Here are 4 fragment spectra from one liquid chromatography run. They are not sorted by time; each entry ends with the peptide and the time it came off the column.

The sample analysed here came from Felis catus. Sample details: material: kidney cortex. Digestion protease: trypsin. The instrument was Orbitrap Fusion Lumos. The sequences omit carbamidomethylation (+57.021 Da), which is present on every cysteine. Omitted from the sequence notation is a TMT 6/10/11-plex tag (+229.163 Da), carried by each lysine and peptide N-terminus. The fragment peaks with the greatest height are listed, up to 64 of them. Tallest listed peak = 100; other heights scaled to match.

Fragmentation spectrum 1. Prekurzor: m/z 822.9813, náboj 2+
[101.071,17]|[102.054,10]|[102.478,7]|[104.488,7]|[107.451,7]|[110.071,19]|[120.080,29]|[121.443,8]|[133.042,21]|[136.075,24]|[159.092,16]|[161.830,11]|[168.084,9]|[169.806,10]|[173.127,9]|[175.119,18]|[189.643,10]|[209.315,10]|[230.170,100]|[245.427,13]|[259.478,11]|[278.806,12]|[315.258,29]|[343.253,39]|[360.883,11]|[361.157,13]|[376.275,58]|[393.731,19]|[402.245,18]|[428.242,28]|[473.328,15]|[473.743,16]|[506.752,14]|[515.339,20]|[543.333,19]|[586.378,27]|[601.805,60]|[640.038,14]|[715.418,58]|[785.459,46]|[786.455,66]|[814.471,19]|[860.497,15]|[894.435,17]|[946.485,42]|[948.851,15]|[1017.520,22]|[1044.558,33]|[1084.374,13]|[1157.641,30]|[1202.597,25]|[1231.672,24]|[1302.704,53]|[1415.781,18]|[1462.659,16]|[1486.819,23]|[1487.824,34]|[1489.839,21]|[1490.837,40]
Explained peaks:
101.071  Q immonium
102.054  E immonium
175.119  y1
230.170  whole tag
315.258  a1
343.253  b1
515.339  a3
543.333  b3
785.459  b5
814.471  prec-NH3++
860.497  y7
1044.558  b7
1157.641  b8
1231.672  y10
1302.704  y11
Best match: IAELEMQLLLSR
Posterior probability: 0.99
Eluted at 152.8 min

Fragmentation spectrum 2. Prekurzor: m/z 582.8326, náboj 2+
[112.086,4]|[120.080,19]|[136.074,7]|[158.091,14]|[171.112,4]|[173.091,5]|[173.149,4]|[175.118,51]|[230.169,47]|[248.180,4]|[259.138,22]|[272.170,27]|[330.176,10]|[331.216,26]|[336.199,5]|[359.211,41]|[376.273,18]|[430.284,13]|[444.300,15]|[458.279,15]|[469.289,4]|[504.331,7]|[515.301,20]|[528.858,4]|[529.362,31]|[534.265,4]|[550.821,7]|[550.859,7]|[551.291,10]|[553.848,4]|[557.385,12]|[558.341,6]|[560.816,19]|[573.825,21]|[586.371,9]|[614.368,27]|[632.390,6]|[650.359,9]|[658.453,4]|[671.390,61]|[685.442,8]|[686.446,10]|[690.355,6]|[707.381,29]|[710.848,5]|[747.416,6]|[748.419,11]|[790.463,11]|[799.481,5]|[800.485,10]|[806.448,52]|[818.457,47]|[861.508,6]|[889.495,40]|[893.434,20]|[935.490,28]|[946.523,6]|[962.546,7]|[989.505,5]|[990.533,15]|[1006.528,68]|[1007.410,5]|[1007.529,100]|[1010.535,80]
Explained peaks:
112.086  R-NH3 immonium
120.080  F immonium
158.091  y1-NH3
173.091  internal-AT
175.118  y1
230.169  whole tag
259.138  y2-NH3
330.176  y3-NH3
331.216  a1
359.211  b1
430.284  a2
458.279  b2
515.301  b3
534.265  y5-NH3
551.291  y5
573.825  prec-H2O++
586.371  a4
614.368  b4
650.359  y6
671.390  b5
690.355  y7-NH3
707.381  y7
790.463  a6
806.448  y8
818.457  b6
889.495  b7
962.546  a8
990.533  b8
Best match: EVGVGFATR
Posterior probability: 0.99
Eluted at 48.9 min

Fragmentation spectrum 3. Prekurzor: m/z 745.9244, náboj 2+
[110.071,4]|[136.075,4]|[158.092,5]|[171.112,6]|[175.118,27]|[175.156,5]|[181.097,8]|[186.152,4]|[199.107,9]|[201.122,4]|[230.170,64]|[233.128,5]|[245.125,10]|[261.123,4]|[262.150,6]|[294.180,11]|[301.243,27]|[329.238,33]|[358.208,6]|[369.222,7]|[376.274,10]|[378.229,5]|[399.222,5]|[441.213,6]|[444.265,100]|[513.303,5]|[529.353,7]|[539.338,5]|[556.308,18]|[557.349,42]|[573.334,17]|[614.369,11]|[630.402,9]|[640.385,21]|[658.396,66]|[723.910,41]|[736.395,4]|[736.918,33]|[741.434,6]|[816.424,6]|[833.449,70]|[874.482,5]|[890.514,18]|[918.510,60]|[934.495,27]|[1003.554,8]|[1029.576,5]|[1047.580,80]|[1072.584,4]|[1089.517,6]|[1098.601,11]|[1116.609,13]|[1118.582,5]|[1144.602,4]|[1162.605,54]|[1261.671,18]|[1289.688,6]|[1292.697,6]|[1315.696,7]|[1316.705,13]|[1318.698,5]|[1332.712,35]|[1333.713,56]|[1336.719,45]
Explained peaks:
136.075  Y immonium
158.092  y1-NH3
171.112  internal-TP-CO
175.118  y1
181.097  internal-TP-H2O
199.107  internal-TP
201.122  internal-IS
230.170  whole tag
233.128  internal-PY-CO
245.125  y2-NH3
261.123  internal-PY
262.150  y2
301.243  a1
329.238  b1
358.208  y3-NH3
399.222  internal-PTIS
444.265  b2
529.353  a3
539.338  b3-H2O
556.308  y5-NH3
557.349  b3
573.334  y5
630.402  a4
640.385  b4-H2O
658.396  b4
736.395  y6
736.918  prec-H2O++
816.424  y7-NH3
833.449  y7
890.514  a6
918.510  b6
934.495  y8
1029.576  y9-H2O
1047.580  y9
1098.601  b8-H2O
1116.609  b8
1144.602  y10-H2O
1162.605  y10
Best match: VDLTPYPTISR
Posterior probability: 0.99
Eluted at 108.0 min

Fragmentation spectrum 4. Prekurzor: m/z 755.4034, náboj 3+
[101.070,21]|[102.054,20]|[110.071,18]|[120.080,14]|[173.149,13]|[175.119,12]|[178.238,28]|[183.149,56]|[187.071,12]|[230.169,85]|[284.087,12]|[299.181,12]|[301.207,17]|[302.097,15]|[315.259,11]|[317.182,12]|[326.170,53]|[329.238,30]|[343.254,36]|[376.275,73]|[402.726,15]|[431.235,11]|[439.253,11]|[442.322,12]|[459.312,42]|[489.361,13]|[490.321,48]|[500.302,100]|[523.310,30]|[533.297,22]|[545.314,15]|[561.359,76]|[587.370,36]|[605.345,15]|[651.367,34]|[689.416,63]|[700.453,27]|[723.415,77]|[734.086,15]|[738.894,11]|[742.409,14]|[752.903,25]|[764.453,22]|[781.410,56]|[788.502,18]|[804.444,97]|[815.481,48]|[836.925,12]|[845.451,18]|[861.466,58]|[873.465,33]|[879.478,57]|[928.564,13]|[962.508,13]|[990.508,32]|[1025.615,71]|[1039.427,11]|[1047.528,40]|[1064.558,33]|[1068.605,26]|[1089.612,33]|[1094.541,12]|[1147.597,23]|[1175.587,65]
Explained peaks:
101.070  Q immonium
102.054  E immonium
120.080  F immonium
230.169  whole tag
284.087  internal-DGE-H2O
302.097  internal-DGE
315.259  a1
326.170  internal-PID
343.254  b1
376.275  y1
431.235  y5-H2O++
439.253  internal-PIDI
459.312  y2-CH4SO
490.321  b2
523.310  y2
545.314  y7++
561.359  b3
587.370  y3-CH4SO
651.367  y3
689.416  b4
700.453  y4-CH4SO
764.453  y4
804.444  b5
815.481  y5-CH4SO
861.466  b6
879.478  y5
928.564  y6-CH4SO
962.508  a7
990.508  b7
1025.615  y7-CH4SO
1047.528  b8
1089.612  y7
1147.597  a9
1175.587  b9
Best match: IFAQDGEGQPIDIQM[Oxidation]K
Posterior probability: 0.99
Eluted at 119.5 min